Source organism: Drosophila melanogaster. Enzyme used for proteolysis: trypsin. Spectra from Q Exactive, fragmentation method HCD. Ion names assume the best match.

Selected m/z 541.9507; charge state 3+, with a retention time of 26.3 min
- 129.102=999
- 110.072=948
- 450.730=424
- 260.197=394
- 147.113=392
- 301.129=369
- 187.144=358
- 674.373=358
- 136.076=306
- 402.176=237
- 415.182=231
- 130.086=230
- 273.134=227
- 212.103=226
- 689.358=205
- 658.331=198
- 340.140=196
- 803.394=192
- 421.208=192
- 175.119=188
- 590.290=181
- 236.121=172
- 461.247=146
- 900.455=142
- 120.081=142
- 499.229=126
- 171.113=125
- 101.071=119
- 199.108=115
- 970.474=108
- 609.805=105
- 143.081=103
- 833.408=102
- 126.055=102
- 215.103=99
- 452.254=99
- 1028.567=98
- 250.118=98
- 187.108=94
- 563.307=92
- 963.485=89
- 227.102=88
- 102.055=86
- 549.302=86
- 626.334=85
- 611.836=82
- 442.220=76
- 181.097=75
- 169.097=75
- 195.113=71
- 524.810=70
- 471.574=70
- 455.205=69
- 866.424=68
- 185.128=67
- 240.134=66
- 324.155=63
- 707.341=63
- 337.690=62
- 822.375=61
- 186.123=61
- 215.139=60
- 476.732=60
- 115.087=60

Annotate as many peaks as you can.
147.113 -> y_1, 260.197 -> y_2, 674.373 -> y_6, 337.690 -> y_6(2+), 1028.567 -> y_9, 563.307 -> y_10(2+), 611.836 -> y_11(2+), 301.129 -> b_2, 402.176 -> b_3, 499.229 -> b_4, 250.118 -> b_4(2+), 822.375 -> b_7, 129.102 -> y_1-H2O, 130.086 -> y_1-NH3, 273.134 -> a_2, 324.155 -> int PPE, 415.182 -> int PTTD, 421.208 -> int PPPE, 549.302 -> int PPPEK, 102.055 -> immonium E, 110.072 -> immonium H, 136.076 -> immonium Y

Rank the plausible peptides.
- HYTPPPEKPTTDLK (prob. 99%)